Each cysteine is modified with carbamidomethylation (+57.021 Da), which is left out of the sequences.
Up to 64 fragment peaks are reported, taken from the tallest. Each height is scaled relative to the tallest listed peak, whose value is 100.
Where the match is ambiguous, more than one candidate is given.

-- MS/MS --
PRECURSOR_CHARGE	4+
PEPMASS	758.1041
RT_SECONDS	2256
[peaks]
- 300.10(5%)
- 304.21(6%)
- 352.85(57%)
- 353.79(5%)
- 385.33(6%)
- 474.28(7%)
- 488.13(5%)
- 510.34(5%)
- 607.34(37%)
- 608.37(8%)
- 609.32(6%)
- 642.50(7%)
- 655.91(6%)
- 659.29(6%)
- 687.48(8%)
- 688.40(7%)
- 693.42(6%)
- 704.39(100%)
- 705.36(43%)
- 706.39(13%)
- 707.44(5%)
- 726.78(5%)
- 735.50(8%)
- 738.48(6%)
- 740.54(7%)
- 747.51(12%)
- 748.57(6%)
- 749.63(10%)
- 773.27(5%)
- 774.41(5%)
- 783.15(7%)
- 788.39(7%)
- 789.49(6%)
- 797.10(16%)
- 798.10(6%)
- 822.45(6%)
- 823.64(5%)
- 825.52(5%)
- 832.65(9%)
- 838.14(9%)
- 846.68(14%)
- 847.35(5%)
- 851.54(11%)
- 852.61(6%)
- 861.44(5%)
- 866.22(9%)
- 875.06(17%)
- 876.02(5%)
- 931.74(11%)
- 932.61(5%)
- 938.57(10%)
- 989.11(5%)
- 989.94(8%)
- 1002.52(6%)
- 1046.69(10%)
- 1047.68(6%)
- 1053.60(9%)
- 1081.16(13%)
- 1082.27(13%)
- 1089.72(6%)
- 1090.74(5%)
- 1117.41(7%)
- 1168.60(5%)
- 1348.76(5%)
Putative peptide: KTEDNANNDDKTFVVGLDDSFPPMGFR, probability 99%
Modifications: none | Elemental formula: C131H197N35O46S | Calculated mass: 3028.3873 Da | Error: +0.0 ppm | Cleavages seen: 16 of 26 | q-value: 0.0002 | Precursor neutral mass: 3028.387 Da | Residues whose order the peaks leave open: K1-D4, N5-A6, N8-D9, K11-F13, M24-R27
Fragment annotation: [(510.34, "y4"), (607.34, "y5"), (704.39, "y6"), (352.85, "y6(2+)"), (851.54, "y7"), (938.57, "y8"), (1053.60, "y9"), (1168.60, "y10"), (474.28, "b4"), (659.29, "b6"), (773.27, "b7"), (1002.52, "b9"), (1117.41, "b10"), (747.51, "b13(2+)"), (797.10, "b14(2+)"), (846.68, "b15(2+)"), (875.06, "b16(2+)"), (931.74, "b17(2+)"), (989.11, "b18(2+)"), (1046.69, "b19(2+)"), (687.48, "y6-NH3"), (866.22, "b16-H2O(2+)"), (1081.16, "b20-H2O(2+)"), (608.37, "y5 13C"), (705.36, "y6 13C"), (852.61, "y7 13C")]

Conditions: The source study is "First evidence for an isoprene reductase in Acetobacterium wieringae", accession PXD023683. Sample conditions: organism: enrichment culture (Acetobacterium wieringae and Comamonas sp.); material: cells; medium: H2/bicarbonate minimal medium; treatment: isoprene; time: 10 days. Digestion enzyme: trypsin. The mass spectrometer used was Orbitrap Fusion Lumos, with HCD as the fragmentation method. Expect fragment mass errors of up to 0.5 m/z.